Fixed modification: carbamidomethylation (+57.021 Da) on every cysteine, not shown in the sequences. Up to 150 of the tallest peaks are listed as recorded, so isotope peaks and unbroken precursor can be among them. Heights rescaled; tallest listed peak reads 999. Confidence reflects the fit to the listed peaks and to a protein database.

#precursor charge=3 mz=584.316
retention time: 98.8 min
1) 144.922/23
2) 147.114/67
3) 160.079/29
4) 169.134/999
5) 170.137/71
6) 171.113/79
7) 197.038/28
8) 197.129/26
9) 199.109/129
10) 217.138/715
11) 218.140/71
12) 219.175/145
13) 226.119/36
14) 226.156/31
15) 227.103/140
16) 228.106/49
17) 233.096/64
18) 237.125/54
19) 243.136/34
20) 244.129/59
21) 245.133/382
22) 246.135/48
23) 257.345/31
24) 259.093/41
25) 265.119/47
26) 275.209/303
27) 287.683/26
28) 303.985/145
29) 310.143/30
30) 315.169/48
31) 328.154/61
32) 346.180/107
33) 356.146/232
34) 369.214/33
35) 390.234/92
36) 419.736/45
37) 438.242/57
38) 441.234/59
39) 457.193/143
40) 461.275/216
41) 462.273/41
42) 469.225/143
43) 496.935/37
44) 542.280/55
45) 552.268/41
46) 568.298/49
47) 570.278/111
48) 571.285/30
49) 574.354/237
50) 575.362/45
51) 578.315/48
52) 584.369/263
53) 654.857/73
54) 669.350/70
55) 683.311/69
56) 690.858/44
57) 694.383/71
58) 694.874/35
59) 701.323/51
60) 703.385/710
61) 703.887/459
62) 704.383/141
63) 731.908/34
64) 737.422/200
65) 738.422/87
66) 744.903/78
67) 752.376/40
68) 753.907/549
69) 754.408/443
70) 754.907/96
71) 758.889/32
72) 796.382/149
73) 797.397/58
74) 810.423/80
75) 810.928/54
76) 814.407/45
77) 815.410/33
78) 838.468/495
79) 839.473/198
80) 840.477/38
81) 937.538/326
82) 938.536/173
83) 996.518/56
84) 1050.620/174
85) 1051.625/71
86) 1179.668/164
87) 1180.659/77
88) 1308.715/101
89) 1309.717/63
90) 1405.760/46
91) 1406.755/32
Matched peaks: a2+ (217.138); y12++ (703.385); y13++ (753.907); y7+ (838.468); y12++ 13C (703.887); y13++ 13C (754.408); b2+ (245.133); y8+ (937.538); y2+ (275.209); y5+ (574.354); PEE internal (356.146); y4+ (461.275); y6+ (737.422); y7+ 13C (839.473); y9+ (1050.620); y8+ 13C (938.536); y10+ (1179.668); TPEE internal (457.193); y12++ 13C2 (704.383); PE internal (227.103); TP internal (199.109); b3+ (346.180); y11+ (1308.715); y13++ 13C2 (754.907); y3+ (390.234); y6+ 13C (738.422); y14-H2O++ (810.423); TP-CO internal (171.113); y13-H2O++ (744.903); y11++ (654.857); a2+ 13C (218.140); y9+ 13C (1051.625); y12-H2O++ (694.383); PEEIVT internal (669.350); b6-H2O+ (683.311); y1+ (147.114); MT internal (233.096); y11+ 13C (1309.717); TPE internal (328.154); DK internal (244.129); b9-H2O+ (996.518); y14-H2O++ 13C (810.928); TY-CO internal (237.125); b6+ (701.323); PE internal 13C (228.106); PEEIV internal (568.298); b2+ 13C (246.135); ADK internal (315.169); precursor-H2O+++ (578.315); TY internal (265.119); y12+ (1405.760); y7++ (419.736); y5+ 13C (575.362); b7+ (814.407); EE internal (259.093); y7+ 13C2 (840.477); y12-NH3++ (694.874); EI internal (243.136); b7+ 13C (815.410); y6++ (369.214); y12+ 13C (1406.755); TPE-H2O internal (310.143); y5++ (287.683)
Ranking:
1. LMTPEEIVTYIADKK (prob. 99%)
PTMs: none
Formula: C79H131N17O25S
Intensity explained: 76%
Protein: Acyl carrier protein (ndufab1b, F1QCE9)
Position in protein: 135-149
Protein's organism: Danio rerio
Measured neutral mass: 1749.926 Da
Order not shown by the fragments: L1-M2

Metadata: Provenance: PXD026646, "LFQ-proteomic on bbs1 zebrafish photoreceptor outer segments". Species: Danio rerio. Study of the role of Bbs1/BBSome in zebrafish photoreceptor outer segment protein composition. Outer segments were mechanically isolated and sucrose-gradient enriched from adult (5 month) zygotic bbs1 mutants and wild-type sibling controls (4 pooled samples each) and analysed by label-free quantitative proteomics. Sample details: material: photoreceptor outer segments (retina); genotype: bbs1 knockout; time: adult, 5 months; extract: sucrose gradient enriched outer segments. The peptides result from digestion with trypsin. Instrument: Q Exactive HF, HCD.